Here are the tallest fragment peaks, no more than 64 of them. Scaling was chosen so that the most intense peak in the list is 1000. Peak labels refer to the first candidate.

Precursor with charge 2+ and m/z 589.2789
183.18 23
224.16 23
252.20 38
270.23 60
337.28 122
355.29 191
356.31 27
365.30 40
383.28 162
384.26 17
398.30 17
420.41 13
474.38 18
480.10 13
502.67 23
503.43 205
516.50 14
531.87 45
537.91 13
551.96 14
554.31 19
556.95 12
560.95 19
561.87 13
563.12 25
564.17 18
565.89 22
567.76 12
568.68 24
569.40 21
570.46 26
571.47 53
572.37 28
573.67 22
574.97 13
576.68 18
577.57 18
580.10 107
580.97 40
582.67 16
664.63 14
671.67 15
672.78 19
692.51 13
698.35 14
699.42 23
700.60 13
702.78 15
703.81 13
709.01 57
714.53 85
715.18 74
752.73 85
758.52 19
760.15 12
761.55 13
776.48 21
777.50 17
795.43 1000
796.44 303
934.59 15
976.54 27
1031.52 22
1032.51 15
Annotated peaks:
- 795.43: y6
- 503.43: y8++ +PI
- 531.87: y9++ +G
- 270.23: b3 +DGP
- 383.28: b4 +I
- 1031.52: b9
- 252.20: b3-H2O
- 365.30: b4-H2O
- 355.29: a4
- 580.10: parent-H2O++
- 384.26: b4 isotope
- 796.44: y6 isotope
- 1032.51: b9 isotope
Suggested sequence: DGPIPDYSWK (almost certain)
Modifications: none | Chemical formula: C55H76N12O17 | Calculated mass: 1176.5451 Da | Precursor error: -1.6 ppm | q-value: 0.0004 | Residues the ladder does not order: P5-W9

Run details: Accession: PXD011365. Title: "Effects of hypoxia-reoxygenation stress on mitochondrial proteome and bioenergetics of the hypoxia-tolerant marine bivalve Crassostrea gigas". Source species: Magallana gigas. Sample details: material: gill mitochondria; extract: phosphoprotein-enriched mitochondrial proteins. Digestion protease: trypsin. Expect fragment mass errors of up to 0.5 m/z.